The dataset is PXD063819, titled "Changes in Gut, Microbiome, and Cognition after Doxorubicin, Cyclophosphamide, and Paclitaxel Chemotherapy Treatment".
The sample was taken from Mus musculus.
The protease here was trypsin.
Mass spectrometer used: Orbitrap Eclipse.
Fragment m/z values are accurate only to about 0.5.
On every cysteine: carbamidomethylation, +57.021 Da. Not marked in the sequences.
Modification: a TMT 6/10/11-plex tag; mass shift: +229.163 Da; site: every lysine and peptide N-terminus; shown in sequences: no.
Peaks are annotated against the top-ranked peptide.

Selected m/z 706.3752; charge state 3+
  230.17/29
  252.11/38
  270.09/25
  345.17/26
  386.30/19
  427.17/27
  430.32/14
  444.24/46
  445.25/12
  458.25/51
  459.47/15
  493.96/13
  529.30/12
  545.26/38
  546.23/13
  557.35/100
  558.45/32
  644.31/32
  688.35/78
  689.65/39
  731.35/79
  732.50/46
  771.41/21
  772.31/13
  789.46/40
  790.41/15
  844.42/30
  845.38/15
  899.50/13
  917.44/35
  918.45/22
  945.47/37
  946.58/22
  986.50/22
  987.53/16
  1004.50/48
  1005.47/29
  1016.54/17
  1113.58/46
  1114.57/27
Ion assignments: 444.24 [y4]; 545.26 [y5]; 644.31 [y6]; 731.35 [y7]; 844.42 [y8]; 945.47 [y9]; 1016.54 [y10]; 1113.58 [y11]; 345.17 [b1]; 458.25 [b2]; 688.35 [b4]; 789.46 [b5]; 917.44 [b6]; 1004.50 [b7]; 427.17 [y4-NH3]; 771.41 [b5-H2O]; 899.50 [b6-H2O]; 986.50 [b7-H2O]; 430.32 [a2]; 529.30 [a3]; 557.35 [b3 or y11^2]; 445.25 [y4 M+1]; 546.23 [y5 M+1]; 732.50 [y7 M+1]; 772.31 [b5-H2O M+1]; 790.41 [b5 M+1]; 845.38 [y8 M+1]; 918.45 [b6 M+1]; 946.58 [y9 M+1]; 987.53 [b7-H2O M+1]; 1005.47 [b7 M+1]; 1114.57 [y11 M+1]
Call: DIVMTQSPATLSVTPGDR (near certain, 99%)
Mods: only the fixed ones
Monoisotopic mass: 2116.1037 Da
Observed mass: 2116.104 Da